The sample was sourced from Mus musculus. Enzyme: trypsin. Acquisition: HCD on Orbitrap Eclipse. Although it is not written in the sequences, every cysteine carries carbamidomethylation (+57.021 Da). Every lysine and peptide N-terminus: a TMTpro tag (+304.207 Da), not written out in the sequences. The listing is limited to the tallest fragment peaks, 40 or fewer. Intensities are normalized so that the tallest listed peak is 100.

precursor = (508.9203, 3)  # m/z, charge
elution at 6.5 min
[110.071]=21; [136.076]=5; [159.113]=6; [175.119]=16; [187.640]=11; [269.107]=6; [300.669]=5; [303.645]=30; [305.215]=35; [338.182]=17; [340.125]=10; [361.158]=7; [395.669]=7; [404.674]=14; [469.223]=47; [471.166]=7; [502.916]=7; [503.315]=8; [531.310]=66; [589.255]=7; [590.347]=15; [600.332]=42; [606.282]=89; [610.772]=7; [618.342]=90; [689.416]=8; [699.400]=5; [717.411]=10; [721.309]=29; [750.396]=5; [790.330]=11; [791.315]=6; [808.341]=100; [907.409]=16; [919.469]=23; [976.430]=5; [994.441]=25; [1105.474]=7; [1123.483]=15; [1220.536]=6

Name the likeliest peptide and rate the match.
PESVSDHMYR - 0.99

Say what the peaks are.
* 110.071 = imm. H
* 136.076 = imm. Y
* 175.119 = y1
* 269.107 = internal-HM
* 303.645 = y4(2+)
* 305.215 = intact tag
* 338.182 = y2
* 340.125 = internal-SDH
* 361.158 = y5(2+)
* 395.669 = y6-H2O(2+)
* 404.674 = y6(2+)
* 469.223 = y3
* 471.166 = internal-SDHM
* 502.916 = prec-H2O(3+)
* 503.315 = a2
* 531.310 = b2
* 589.255 = y4-NH3
* 590.347 = a3
* 600.332 = b3-H2O
* 606.282 = y4
* 618.342 = b3
* 689.416 = a4
* 699.400 = b4-H2O
* 717.411 = b4
* 721.309 = y5
* 790.330 = y6-H2O
* 791.315 = y6-NH3
* 808.341 = y6
* 907.409 = y7
* 919.469 = b6
* 976.430 = y8-H2O
* 994.441 = y8
* 1105.474 = y9-H2O
* 1123.483 = y9

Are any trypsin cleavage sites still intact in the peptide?
There are none.

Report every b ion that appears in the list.
b2, b3, b4 and b6.